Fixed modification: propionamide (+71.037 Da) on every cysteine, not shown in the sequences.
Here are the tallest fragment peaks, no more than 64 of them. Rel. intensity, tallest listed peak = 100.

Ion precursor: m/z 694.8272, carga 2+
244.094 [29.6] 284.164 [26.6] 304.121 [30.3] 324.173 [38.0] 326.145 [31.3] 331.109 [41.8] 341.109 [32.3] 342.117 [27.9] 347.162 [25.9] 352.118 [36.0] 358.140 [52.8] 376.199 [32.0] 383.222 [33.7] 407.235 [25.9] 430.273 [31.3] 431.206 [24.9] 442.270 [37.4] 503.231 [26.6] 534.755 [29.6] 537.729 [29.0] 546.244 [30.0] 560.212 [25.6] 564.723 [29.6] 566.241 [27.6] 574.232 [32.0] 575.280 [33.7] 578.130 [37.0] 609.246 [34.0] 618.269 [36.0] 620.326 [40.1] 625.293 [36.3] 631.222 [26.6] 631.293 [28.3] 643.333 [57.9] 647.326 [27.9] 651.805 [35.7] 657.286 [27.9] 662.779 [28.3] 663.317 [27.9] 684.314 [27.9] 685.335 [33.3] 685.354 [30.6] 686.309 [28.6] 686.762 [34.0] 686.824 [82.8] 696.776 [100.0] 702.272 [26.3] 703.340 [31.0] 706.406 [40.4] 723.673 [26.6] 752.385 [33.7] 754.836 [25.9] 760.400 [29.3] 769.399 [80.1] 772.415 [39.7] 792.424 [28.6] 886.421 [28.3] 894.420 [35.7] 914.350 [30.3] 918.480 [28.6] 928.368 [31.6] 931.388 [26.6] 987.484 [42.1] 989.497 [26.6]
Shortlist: {"CQVTHEGSTVEK": "40%"}
Fragment matches:
| m/z | ion |
|---|---|
| 620.326 | y6 |
| 886.421 | y8 |
| 987.484 | y9 |
| 503.231 | b4 |
| 686.309 | precursor-NH3^2 |

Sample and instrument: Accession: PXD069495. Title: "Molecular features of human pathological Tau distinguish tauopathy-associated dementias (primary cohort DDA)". Species: Homo sapiens. Recorded for this sample: material: cerebral cortex; clinical group: chronic traumatic encephalopathy; extract: sarkosyl-insoluble fraction. Cleaved with trypsin. Instrument | timsTOF Pro.